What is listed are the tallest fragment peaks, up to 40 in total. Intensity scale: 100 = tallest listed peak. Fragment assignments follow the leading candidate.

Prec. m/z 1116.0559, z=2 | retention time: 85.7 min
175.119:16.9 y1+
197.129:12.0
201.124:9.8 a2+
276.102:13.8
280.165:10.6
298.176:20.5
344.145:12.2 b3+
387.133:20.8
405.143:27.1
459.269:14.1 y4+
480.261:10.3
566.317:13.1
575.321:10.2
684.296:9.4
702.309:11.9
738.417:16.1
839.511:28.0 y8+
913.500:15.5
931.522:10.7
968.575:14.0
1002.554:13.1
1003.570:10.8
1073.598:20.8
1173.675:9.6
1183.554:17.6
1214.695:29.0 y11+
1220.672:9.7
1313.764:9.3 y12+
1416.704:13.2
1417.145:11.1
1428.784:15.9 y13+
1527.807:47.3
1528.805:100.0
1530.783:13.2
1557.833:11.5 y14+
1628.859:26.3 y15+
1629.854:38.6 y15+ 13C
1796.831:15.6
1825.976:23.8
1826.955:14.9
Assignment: VEDMQAEDVVFEGPIIAVNR [90%]
PTMs: none; Bonds covered: 9 of 19; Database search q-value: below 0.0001; Residues whose order the peaks leave open: V1-D3, M4-Q5, V10-E12, G13-I16, A17-N19

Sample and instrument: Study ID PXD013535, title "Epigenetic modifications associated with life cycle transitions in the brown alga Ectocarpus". The sample under study is from Ectocarpus siliculosus. Sample conditions: strain: Ec32; material: histones from isolated nuclei; extract: acid-extracted histones, SDS-PAGE gel band, protease digest. The peptides come from proteins digested with trypsin. Spectra from Q Exactive HF-X, fragmentation method HCD.